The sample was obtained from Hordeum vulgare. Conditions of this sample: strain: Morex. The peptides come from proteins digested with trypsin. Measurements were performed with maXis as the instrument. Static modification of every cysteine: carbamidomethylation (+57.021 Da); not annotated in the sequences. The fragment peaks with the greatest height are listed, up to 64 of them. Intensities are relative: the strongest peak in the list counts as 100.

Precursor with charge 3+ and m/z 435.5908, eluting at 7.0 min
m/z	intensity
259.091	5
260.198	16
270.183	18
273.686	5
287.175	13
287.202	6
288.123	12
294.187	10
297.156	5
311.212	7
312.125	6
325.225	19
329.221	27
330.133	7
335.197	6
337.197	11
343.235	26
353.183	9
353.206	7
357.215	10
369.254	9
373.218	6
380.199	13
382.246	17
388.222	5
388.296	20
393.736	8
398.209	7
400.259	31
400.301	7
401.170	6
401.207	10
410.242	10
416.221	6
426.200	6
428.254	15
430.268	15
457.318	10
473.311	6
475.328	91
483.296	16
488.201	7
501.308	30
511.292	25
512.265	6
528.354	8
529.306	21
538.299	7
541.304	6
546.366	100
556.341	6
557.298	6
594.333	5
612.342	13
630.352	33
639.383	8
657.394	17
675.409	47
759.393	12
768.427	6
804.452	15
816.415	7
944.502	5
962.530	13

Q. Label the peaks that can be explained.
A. 260.198 y2 | 273.686 y5^2 | 287.175 internal ASK | 288.123 internal SAE | 311.212 internal KLS-18 | 325.225 b3-18 | 329.221 internal KLS | 330.133 internal AEE | 343.235 b3 | 380.199 b7^2 | 388.296 y3 | 400.259 internal KLSA | 401.170 internal AEEA | 401.207 internal LSAE | 416.221 internal EASK | 430.268 b4 | 457.318 y4-18 | 473.311 a5 | 475.328 y4 | 483.296 b5-18 | 501.308 b5 | 528.354 y5-18 | 529.306 y10-18^2 | 546.366 y5 | 612.342 b6-18 | 630.352 b6 | 657.394 y6-18 | 675.409 y6 | 759.393 b7 | 804.452 y7 | 944.502 y9-18 | 962.530 y9

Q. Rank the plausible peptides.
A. TKLSAEEASKIK (0.99)

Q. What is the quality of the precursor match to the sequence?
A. By calculation the m/z is 435.5855, which means an error of +12.1 ppm.

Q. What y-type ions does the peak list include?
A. y2, y3, y4, y5, y6, y7 and y9.

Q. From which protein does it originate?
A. Predicted protein (F2D4A4), residues 363 to 374.